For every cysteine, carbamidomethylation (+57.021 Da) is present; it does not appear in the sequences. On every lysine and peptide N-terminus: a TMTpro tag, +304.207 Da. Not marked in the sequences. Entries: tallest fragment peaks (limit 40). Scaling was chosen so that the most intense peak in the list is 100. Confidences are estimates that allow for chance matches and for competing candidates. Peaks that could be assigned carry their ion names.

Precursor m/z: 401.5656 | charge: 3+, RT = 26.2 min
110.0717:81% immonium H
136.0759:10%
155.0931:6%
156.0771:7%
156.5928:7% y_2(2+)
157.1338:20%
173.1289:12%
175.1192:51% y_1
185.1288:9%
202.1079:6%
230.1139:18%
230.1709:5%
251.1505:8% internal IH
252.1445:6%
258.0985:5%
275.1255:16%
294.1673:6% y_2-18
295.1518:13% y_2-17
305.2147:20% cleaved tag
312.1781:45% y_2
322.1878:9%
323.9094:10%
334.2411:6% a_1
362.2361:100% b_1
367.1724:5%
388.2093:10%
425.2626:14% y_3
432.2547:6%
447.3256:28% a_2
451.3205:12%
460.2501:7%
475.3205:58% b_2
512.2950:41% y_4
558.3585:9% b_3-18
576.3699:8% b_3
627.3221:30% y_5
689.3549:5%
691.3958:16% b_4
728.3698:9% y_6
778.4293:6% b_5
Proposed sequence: GLTDSIHR [99%]
Modified residues: only the fixed ones; Precursor error: +0.8 ppm; Intensity explained: 75%; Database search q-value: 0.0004; Source protein: Leukocyte surface antigen CD53 (CD53, P19397); Organism: Homo sapiens; Residues whose order the peaks leave open: none

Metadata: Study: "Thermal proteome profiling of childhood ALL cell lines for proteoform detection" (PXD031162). The sample was prepared from Homo sapiens. Recorded for this sample: material: cells; health: childhood B cell precursor acute lymphoblastic leukemia; extract: soluble protein after heat treatment; fraction: 55. Cleaved with trypsin. Fragmentation: HCD; instrument: Q Exactive HF.